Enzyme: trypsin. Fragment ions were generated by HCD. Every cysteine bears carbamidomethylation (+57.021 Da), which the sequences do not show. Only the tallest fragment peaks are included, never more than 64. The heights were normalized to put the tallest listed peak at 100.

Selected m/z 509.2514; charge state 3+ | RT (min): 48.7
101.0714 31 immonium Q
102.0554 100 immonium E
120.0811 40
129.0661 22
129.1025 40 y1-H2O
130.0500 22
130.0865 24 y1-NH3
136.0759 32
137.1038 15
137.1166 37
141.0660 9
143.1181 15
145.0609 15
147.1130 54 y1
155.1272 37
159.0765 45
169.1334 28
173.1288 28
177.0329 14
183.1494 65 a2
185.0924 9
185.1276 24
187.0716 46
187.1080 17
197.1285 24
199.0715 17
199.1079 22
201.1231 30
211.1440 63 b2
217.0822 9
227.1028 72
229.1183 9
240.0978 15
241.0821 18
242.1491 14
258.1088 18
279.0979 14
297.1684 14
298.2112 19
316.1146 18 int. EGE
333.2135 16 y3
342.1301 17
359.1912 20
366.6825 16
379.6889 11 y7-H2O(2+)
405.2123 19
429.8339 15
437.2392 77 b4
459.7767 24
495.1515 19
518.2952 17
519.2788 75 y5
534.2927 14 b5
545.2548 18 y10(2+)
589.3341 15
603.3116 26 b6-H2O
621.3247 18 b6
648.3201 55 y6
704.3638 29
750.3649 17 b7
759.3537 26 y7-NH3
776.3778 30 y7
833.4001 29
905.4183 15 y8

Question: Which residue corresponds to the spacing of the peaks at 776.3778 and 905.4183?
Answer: Subtraction gives 129.0405, which matches the residue mass of glutamate (E) (129.0426).

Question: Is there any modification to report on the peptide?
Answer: No, there is none to report.

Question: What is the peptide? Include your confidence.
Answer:
- PLPEPSEQEGESVK (prob. 99%)

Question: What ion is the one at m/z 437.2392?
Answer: The signal at m/z 437.2392 corresponds to b4, namely the first 4 residues (PLPE), charge 1+.